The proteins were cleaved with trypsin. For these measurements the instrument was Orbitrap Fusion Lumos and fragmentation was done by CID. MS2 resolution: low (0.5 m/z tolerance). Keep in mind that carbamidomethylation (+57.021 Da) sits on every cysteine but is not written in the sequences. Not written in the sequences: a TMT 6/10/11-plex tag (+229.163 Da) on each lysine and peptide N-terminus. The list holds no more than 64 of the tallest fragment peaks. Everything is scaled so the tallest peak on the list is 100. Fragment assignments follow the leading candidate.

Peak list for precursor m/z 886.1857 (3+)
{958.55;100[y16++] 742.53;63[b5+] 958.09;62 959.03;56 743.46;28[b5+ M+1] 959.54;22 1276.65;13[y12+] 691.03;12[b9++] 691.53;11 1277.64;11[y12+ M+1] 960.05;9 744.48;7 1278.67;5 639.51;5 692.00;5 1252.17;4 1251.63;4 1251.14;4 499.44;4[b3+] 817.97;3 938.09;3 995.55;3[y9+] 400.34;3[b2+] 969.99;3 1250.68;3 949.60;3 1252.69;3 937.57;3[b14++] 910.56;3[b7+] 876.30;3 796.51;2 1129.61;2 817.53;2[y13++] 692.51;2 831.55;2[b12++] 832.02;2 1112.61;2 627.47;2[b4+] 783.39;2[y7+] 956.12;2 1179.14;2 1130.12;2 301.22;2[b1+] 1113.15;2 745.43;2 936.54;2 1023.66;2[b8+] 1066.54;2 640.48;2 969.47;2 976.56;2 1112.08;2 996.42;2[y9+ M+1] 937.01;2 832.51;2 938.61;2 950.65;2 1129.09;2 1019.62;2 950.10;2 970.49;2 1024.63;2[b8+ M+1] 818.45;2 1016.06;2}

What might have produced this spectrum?
* AVVQDPALKPLALVYGEATSR (very strong, 99%)